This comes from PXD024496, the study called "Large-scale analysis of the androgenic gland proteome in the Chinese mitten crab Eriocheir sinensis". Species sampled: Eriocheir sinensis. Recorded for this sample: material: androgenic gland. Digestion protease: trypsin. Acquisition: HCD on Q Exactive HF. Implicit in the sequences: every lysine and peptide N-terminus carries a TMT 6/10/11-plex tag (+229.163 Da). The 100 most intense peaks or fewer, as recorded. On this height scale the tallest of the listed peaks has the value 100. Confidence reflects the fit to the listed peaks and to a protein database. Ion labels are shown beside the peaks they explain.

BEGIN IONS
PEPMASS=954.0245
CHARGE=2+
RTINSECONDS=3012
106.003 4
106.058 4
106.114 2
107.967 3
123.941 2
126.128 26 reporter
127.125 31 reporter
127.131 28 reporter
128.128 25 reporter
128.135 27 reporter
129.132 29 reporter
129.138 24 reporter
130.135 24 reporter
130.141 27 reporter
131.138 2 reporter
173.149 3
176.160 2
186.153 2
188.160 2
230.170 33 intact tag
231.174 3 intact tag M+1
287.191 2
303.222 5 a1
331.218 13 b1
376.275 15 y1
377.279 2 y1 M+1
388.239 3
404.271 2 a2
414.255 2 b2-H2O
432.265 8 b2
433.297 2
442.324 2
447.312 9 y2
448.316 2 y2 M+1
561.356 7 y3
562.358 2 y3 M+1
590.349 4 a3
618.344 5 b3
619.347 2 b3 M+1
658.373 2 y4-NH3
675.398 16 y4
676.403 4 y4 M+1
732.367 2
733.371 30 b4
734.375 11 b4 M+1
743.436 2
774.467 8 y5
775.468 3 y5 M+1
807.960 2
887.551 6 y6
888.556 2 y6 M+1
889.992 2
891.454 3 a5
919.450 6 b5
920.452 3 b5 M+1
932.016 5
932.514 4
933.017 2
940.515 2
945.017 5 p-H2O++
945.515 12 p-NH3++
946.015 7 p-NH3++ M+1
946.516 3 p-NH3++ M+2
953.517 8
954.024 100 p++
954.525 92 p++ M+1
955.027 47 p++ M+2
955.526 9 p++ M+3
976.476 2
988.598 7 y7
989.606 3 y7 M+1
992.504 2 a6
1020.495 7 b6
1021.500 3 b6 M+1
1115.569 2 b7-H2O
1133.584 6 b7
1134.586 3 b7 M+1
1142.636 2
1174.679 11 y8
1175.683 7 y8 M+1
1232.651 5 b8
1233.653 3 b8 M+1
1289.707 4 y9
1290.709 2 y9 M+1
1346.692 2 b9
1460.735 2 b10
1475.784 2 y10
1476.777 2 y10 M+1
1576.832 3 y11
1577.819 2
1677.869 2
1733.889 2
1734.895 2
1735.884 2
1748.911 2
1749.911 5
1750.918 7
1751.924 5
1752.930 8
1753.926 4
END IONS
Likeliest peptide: TTWDWTLVNNAK [99%]
Chemical formula: C82[13C]8H137N19[15N]2O24; Theoretical neutral mass: 1906.0354 Da; Precursor error: -0.5 ppm; Order not shown by the fragments: none